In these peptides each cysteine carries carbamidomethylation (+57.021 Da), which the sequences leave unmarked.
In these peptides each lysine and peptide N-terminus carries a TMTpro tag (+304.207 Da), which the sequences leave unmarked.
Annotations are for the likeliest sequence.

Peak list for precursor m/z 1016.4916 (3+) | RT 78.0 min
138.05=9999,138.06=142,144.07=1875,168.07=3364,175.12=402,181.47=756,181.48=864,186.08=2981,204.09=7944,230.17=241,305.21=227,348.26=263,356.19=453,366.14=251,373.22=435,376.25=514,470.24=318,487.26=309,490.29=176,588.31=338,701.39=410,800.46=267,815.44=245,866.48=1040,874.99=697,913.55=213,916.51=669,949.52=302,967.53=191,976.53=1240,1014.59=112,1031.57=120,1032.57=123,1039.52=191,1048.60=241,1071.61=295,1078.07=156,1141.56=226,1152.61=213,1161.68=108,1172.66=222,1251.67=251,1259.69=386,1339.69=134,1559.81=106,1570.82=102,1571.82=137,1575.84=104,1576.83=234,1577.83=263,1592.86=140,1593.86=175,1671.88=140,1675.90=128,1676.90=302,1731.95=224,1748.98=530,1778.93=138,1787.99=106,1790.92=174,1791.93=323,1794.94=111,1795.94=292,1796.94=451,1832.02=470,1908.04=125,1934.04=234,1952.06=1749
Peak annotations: y1 +R (175.12), y3 +PT (373.22), y4 +N (487.26), y5 +T (588.31), y6 +I (701.39), y7 +V (800.46), y8 +L (913.55), y9 +T (1014.59), y10 +G (1071.61), y11 +T (1172.66), y12 +S (1259.69), b1 +A (376.25), b2 +N (490.29), b7 (949.52), b8 +V (1048.60), b9 +I (1161.68), y3-NH3 (356.19), y4-NH3 (470.24), b8-NH3 (1031.57), a1 (348.26), ox HexNAc fragment (138.05), ox HexNAc fragment (144.07), ox HexNAc-2H2O (168.07), ox HexNAc-H2O (186.08), ox HexNAc (204.09), ox HexHexNAc (366.14), Y0²⁺ (874.99), Y1²⁺ (976.53), Y2²⁺ (1078.07), Y0 (1748.98), Y1 (1952.06), cleaved tag (305.21), b8-NH3 13C (1032.57)
ID: AN(HexNAc4Hex3)STGTLVITNPTR [90%]
Mods: an N-glycan of composition HexNAc4Hex3 on N2 | Elemental formula: C118[13C]7H212N24[15N]2O60 | Theoretical neutral mass: 3046.4513 Da | Mass error: +0.6 ppm | Backbone bonds with an ion: 12 of 13 | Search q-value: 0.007 | Taxon: Mus musculus | Precursor neutral mass: 3046.453 Da

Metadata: Organisms in this study: Homo sapiens and Mus musculus. The sample: run type: fraction series; material: hippocampus; tmt channels: wild type and Crbn knockout mice (4 each); fraction: 7. Proteins were cut into peptides with trypsin. The fragmentation method was HCD, and the measurements were made on Orbitrap Eclipse.